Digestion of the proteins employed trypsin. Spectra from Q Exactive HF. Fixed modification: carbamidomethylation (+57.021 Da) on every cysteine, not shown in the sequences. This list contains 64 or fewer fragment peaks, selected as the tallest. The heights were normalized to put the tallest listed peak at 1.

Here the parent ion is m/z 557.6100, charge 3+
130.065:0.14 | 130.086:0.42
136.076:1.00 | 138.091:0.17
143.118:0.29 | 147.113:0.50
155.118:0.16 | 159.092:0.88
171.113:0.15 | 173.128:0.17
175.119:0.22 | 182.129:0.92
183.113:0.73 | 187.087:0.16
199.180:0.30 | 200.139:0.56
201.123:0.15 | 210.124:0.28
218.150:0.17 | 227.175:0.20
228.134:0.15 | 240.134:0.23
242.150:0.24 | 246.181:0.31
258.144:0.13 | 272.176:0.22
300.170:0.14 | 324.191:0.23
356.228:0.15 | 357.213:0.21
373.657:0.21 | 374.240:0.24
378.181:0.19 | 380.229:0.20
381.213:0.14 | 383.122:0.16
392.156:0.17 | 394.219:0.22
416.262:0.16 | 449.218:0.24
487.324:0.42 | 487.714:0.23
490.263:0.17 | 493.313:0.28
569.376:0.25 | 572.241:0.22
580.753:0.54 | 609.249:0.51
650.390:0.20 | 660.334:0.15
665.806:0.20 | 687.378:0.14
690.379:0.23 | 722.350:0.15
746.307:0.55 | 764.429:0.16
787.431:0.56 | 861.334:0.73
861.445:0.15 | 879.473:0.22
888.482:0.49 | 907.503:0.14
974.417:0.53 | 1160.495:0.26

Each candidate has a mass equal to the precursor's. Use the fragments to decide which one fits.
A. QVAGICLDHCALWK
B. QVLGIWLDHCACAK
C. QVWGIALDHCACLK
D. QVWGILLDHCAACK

B

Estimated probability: 0.99
What each peak is: y1-NH3 = 130.086, int LG-CO = 143.118, y1 = 147.113, immonium W = 159.092, int LG = 171.113, a2 = 200.139, y2-NH3 = 201.123, b2-H2O = 210.124, y2 = 218.150, b2 = 228.134, int IW-CO = 272.176, int IW = 300.170, b3-NH3 = 324.191, y6^2 = 373.657, y3 = 378.181, b4-H2O = 380.229, b4-NH3 = 381.213, y4 = 449.218, y8^2 = 487.714, b5-H2O = 493.313, y9-NH3^2 = 572.241, y9^2 = 580.753, y5 = 609.249, y11^2 = 665.806, y12^2 = 722.350, y6 = 746.307, y7 = 861.334, b8-H2O = 907.503, y8 = 974.417, y9 = 1160.495
Probable co-eluting peptide: EKGIYSLNNYLQVK/3 at m/z 556.97, with y2 = 246.181, b2 = 258.144, y3 = 374.240, y4 = 487.324, y5 = 650.390, y6 = 764.429